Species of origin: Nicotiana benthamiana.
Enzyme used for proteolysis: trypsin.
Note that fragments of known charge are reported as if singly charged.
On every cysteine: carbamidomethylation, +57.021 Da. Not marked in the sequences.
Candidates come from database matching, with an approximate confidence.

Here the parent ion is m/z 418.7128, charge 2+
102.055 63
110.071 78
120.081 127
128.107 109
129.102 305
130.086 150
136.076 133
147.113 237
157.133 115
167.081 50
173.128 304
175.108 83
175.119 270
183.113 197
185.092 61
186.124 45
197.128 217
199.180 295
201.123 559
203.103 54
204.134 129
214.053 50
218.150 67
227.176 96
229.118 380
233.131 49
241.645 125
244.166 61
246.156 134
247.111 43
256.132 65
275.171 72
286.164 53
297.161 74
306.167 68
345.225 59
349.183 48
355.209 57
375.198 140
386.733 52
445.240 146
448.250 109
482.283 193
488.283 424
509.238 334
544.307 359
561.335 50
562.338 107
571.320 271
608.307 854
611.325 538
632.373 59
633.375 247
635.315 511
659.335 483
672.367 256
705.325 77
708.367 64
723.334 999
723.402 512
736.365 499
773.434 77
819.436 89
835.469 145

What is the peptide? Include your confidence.
LDVM[Oxidation]SAGK
Certainty: high, 99%

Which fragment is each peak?
| m/z | ion |
|---|---|
| 147.113 | y1 |
| 204.134 | y2 |
| 275.171 | y3 |
| 509.238 | y5 |
| 608.307 | y6 |
| 723.334 | y7 |
| 229.118 | b2 |
| 129.102 | y1-H2O |
| 130.086 | y1-NH3 |
| 186.124 | y2-H2O |
| 445.240 | y5-CH4SO |
| 544.307 | y6-CH4SO |
| 659.335 | y7-CH4SO |
| 705.325 | y7-H2O |
| 201.123 | a2 |